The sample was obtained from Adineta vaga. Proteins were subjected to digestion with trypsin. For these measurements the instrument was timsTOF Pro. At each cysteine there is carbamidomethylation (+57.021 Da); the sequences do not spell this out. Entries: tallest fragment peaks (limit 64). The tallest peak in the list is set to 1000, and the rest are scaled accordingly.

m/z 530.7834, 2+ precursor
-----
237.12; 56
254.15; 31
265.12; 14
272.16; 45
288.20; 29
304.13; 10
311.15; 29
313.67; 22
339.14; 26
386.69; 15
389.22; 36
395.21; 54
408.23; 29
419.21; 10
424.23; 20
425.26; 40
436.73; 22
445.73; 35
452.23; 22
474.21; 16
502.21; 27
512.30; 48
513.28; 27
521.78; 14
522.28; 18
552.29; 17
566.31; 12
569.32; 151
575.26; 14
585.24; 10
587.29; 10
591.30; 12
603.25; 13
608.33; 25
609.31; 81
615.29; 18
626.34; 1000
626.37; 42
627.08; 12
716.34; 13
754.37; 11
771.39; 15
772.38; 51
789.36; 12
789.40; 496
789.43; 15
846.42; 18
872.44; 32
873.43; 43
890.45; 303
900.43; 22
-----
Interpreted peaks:
237.12 internal TY-CO
254.15 b3-H2O
265.12 internal TY
272.16 b3
288.20 y2
313.67 y6++
339.14 internal GGSH
386.69 y7-NH3++
395.21 y7++
408.23 y3-NH3
425.26 y3
436.73 y8-H2O++
445.73 y8++
512.30 y4
521.78 p-H2O++
522.28 p-H2O++ 13C
552.29 y5-NH3
569.32 y5
608.33 y6-H2O
609.31 y6-NH3
626.34 y6
771.39 y7-H2O
772.38 y7-NH3
789.40 y7
872.44 y8-H2O
873.43 y8-NH3
890.45 y8
Top hit: GLTYGGSHIR
Posterior probability: 0.99
Formula: C46H73N15O14 | Mass error: +5.8 ppm | Explained intensity: 86% | Cleavages seen: 7 of 9 | Measured neutral mass: 1059.552 Da